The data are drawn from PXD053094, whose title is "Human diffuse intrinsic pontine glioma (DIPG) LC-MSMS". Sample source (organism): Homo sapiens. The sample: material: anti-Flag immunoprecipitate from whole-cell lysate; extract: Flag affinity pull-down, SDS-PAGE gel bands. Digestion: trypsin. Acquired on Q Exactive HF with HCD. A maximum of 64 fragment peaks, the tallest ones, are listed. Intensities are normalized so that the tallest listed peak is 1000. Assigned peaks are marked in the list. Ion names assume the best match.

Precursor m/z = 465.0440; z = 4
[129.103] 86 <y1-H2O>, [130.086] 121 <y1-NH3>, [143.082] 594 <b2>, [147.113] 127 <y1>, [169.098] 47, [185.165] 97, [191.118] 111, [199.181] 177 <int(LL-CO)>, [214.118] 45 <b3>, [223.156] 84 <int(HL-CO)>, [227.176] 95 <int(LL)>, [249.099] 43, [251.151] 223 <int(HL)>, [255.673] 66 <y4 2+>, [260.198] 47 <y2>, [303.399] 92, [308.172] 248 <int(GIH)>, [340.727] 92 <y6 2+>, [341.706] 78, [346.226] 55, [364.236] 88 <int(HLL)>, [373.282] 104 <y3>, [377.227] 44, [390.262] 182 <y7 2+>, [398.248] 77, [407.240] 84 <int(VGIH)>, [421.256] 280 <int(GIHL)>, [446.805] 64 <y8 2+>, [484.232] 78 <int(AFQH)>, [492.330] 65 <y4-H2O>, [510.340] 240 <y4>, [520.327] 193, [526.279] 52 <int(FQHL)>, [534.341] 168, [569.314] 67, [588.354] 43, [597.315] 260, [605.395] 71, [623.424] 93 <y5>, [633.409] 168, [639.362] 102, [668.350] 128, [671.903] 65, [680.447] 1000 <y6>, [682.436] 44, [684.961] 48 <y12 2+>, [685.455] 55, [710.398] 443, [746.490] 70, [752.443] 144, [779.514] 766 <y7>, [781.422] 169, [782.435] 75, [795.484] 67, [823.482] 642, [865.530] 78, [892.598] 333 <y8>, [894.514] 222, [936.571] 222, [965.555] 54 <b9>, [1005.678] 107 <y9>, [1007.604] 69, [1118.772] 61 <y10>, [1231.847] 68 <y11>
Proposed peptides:
1. AAAFQHLLLLVGIHLLK (very high)
Modified residues: none | Molecular formula: C90H149N23O19 | Calculated mass: 1856.1400 Da | Error: +3.7 ppm | Backbone bonds with an ion: 14 of 16 | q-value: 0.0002 | Protein: Myb-binding protein 1A (MYBBP1A, Q9BQG0) | Neutral mass: 1856.147 Da | Stretches of unproven order: F4-Q5